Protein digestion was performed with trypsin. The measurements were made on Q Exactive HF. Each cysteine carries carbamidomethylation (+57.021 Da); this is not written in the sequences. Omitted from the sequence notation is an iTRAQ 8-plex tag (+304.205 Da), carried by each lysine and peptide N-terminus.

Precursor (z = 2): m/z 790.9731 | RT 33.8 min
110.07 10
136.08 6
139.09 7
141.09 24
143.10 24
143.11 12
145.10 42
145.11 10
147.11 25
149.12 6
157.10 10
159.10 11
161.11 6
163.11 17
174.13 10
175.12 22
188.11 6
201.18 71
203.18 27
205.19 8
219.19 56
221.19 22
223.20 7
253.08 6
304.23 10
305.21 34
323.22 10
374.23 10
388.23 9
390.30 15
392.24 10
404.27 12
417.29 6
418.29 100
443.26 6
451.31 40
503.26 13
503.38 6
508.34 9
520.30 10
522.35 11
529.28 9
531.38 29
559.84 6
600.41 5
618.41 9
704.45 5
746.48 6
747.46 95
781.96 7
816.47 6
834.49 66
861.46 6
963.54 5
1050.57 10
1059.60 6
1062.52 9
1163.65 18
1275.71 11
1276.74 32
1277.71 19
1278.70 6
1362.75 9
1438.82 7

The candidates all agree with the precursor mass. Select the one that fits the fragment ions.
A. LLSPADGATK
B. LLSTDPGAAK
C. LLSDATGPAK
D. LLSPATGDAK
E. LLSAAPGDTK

B, namely LLSTDPGAAK.

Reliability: high, 99%
Annotated peaks: [(390.30, "a1"), (418.29, "b1"), (451.31, "y1"), (503.38, "a2"), (522.35, "y2"), (531.38, "b2"), (618.41, "b3"), (747.46, "y5"), (781.96, "p-H2O^2"), (816.47, "b5-H2O"), (834.49, "b5"), (963.54, "y7"), (1050.57, "y8"), (1059.60, "b8"), (1163.65, "y9")]